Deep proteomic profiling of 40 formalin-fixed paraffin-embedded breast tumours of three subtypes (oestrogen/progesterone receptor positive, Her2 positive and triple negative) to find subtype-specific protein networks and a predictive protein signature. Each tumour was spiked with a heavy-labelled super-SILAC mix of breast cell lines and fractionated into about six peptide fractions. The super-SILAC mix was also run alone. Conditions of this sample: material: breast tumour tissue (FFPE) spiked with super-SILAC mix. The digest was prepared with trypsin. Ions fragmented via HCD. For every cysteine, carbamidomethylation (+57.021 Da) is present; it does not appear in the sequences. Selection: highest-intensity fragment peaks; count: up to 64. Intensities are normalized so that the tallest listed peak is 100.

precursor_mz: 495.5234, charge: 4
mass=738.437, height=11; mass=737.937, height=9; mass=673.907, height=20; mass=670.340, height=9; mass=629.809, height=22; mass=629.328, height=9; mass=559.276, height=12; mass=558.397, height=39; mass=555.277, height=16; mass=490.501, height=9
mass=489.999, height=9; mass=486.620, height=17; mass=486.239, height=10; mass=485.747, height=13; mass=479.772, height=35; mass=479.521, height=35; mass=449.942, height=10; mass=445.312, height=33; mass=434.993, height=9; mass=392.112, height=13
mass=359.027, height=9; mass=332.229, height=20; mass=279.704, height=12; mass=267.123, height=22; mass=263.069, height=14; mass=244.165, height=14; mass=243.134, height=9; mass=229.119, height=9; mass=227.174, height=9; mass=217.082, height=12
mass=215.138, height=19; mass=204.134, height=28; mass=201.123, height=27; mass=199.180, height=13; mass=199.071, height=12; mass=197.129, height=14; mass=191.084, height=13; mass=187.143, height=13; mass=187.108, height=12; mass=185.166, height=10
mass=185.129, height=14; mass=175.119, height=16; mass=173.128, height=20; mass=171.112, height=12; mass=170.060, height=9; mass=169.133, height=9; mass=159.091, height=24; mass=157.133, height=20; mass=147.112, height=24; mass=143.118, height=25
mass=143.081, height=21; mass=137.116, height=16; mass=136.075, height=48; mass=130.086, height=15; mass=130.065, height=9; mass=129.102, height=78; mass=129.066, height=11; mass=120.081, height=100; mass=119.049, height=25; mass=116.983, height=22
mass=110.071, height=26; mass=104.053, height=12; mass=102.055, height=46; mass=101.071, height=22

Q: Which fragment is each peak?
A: 147.11 [y(1)], 204.13 [y(2)], 332.23 [y(3)], 445.31 [y(4)], 558.40 [y(5)], 279.70 [y(5)^2], 673.91 [y(12)^2], 737.94 [y(13)^2], 263.07 [b(2)], 392.11 [b(3)], 129.10 [y(1)-18], 130.09 [y(1)-17], 187.11 [y(2)-17], 199.07 [b(2)-64], 479.52 [p-64^4], 101.07 [imm Q], 102.06 [imm E], 104.05 [imm M], 120.08 [imm F], 479.77 [p-64^4+i], 738.44 [y(13)^2+i]

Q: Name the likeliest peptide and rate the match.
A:
1. M[Oxidation]DELQLFRGDTVLLKGK [99%]

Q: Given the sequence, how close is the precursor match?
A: The calculated m/z is 495.5212, so the error is +4.4 ppm.

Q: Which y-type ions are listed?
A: y1, y2, y3, y4, y5, y12 and y13.

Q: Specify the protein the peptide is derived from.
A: Transitional endoplasmic reticulum ATPase (VCP, P55072), residues 46 to 62.

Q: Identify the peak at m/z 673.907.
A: m/z 673.907 = y(12)^2; the last 12 residues (LFRGDTVLLKGK), charge 2+.